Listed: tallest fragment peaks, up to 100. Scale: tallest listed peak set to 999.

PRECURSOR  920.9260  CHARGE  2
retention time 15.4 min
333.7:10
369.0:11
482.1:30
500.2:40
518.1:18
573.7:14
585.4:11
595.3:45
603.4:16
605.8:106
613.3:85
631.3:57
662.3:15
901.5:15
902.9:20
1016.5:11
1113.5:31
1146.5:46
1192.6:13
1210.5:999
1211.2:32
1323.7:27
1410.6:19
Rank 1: ISETSLPPDM[+15.9949]YEC[+71.0371]LR
Reliability: probable, 90%
Competing matches: none in contention
Calculated mass: 1839.8383 Da
Mass error: -0.5 ppm
Intensity explained: 81%
Bonds covered: 4 of 14
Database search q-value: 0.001
Protein match: Lumican (LUM, P51884)
Residues: 316-330
Taxon: Homo sapiens
Assigned peaks: [(500.2, "b_5-H2O"), (605.8, "y_9(2+)"), (613.3, "b_6-H2O"), (631.3, "b_6"), (901.5, "y_6"), (1113.5, "y_8"), (1210.5, "y_9"), (1323.7, "y_10")]

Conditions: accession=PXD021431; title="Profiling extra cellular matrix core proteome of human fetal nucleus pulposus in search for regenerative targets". The material is from Homo sapiens. The study compares the core extracellular matrix proteome of human fetal and healthy adult intervertebral disc nucleus pulposus to find proteins with regenerative potential, with degenerated discs as an additional comparison group. Proteins were extracted from disc tissue, pre-fractionated by SDS-PAGE and analysed label-free by LC-MS/MS. About 200 mg nucleus pulposus tissue extracted with RIPA and 2% SDS buffers, organic-solvent cleanup, 10% SDS-PAGE pre-fractionation, in-gel tryptic digestion, label-free ESI-LC-MS/MS on an LTQ Orbitrap Velos. Sample conditions: material: nucleus pulposus tissue; extract: total protein (RIPA and 2% SDS), SDS-PAGE pre-fractionated. Digestion of the proteins employed trypsin. Data were collected with CID fragmentation on LTQ Orbitrap Velos. MS2 resolution: low (0.5 m/z tolerance).